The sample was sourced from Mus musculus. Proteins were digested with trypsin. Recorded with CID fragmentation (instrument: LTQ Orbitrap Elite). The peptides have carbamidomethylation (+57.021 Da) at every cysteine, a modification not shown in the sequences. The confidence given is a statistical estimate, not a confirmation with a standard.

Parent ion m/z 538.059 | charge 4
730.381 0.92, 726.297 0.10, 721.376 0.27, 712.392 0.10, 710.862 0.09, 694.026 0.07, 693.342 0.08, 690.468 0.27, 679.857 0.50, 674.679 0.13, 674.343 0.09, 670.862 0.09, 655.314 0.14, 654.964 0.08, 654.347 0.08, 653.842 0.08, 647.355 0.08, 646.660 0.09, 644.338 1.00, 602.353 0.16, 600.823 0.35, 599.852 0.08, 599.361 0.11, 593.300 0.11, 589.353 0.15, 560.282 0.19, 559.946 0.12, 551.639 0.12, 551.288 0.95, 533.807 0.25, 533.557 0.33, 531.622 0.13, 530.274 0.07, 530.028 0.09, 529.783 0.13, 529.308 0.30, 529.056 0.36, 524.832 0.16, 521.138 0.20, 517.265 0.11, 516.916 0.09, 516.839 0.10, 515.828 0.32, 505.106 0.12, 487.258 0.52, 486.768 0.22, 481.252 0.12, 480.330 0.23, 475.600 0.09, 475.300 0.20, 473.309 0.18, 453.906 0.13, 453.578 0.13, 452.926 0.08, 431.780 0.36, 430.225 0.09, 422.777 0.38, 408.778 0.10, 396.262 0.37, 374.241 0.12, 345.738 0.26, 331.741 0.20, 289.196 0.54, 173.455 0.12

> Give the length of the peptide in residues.
The peptide is 19 residues long.

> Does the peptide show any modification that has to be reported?
No modification to report.

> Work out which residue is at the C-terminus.
Arginine, symbol R.

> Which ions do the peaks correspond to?
b5^2 (289.20), b6^2 (345.74), b7^2 (396.26), b8-18^2 (422.78), y7^2 (430.23), b8^2 (431.78), y12^3 (453.58), b9^2 (475.30), b4 (480.33), y8^2 (486.77), y13^3 (487.26), b10-18^2 (515.83), b10^2 (524.83), precursor-18^4 (533.56), precursor-17^4 (533.81), y9^2 (551.29), b11^2 (589.35), y10^2 (600.82), y11^2 (644.34), y12^2 (679.86), b6 (690.47), y13-18^2 (721.38), y13^2 (730.38)

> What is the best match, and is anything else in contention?
LRPIPITASVEIQEPSSRR
Reliability: very strong

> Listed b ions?
b4, b5, b6, b7, b8, b9, b10 and b11.

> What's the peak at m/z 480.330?
The m/z 480.330 peak is b4, meaning the first 4 residues (LRPI), charge 1+.

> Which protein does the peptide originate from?
Integrin alpha-6 (Itga6, Q61739), residues 577 to 595; number of other genes with the same peptide: 1.

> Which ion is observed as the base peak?
The ion observed at m/z 644.338 is y11^2. It represents the last 11 residues (SVEIQEPSSRR), charge 2+.